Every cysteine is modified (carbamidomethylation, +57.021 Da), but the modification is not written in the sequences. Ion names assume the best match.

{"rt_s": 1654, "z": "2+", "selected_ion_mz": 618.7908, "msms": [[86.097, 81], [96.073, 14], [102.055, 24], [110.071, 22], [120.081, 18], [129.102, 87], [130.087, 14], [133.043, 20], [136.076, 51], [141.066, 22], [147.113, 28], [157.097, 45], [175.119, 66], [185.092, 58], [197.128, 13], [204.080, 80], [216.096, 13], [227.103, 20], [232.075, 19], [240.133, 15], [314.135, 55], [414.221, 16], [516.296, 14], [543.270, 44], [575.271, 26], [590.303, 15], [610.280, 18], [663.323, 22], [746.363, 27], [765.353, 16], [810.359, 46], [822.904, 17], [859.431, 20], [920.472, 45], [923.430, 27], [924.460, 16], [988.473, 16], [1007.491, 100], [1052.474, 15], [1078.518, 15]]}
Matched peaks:
175.119  y1
663.323  y5
810.359  y6
1052.474  y8
575.271  y9²⁺
185.092  b2
314.135  b3
746.363  y6-CH4SO
543.270  y9-CH4SO²⁺
157.097  a2
610.280  precursor-NH3²⁺
86.097  immonium L/I
102.055  immonium E
Best hit: SPELM[+15.9949]M[+15.9949]NNLR
Confidence: 99%
Other candidates: none
Mods: oxidation on M5 and oxidation on M6 | Error: +2.6 ppm | Cleavages seen: 6 of 9 | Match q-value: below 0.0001 | Source protein: Actin-related protein 2/3 complex subunit (100118079, A0A7M7M205) | Measured neutral mass: 1235.567 Da | Order not shown by the fragments: M6-L9

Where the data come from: The sample derives from Nasonia vitripennis. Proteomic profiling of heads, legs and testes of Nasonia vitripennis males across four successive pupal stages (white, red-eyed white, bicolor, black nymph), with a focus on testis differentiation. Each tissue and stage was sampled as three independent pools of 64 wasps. Protease: trypsin. Instrument used: Q Exactive HF.